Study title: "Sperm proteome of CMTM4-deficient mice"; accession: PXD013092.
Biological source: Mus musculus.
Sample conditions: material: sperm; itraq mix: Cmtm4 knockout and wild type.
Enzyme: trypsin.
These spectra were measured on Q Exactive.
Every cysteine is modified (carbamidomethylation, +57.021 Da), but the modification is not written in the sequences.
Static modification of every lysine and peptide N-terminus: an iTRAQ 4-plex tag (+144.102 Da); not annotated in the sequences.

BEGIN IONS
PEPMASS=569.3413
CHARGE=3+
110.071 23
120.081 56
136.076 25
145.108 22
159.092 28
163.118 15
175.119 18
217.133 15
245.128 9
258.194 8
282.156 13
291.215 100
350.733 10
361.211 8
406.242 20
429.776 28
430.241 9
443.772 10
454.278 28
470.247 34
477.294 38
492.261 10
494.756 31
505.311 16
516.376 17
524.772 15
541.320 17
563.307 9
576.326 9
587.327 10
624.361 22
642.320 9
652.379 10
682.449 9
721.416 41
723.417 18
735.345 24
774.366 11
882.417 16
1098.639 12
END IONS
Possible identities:
1) KVPSWVPFWK (0.99)
Modified residues: only the fixed ones | Chemical formula: C78[13C]9H128N17[15N]3O15 | Monoisotopic mass: 1705.0081 Da | Precursor error: -3.5 ppm | Matched intensity: 47% | Bond coverage: 7 of 9 | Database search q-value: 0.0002 | Protein match: Tsc22 domain family, member 4 (Tsc22d4, D3Z6V5) | Location: 15-24 | Organism: Mus musculus | Measured neutral mass: 1705.002 Da | Residues whose order the peaks leave open: K1-V2, P3-S4
Matched peaks: 291.215 (y1 +K) | 477.294 (y2 +W) | 624.361 (y3 +F) | 721.416 (y4 +P) | 361.211 (y4(2+)) | 516.376 (b2 +KV) | 350.733 (b4(2+) +PS) | 443.772 (b5(2+) +W) | 682.449 (b4-H2O) | 217.133 (int PF-CO) | 245.128 (int PF) | 120.081 (immonium F) | 159.092 (immonium W) | 145.108 (tag ion)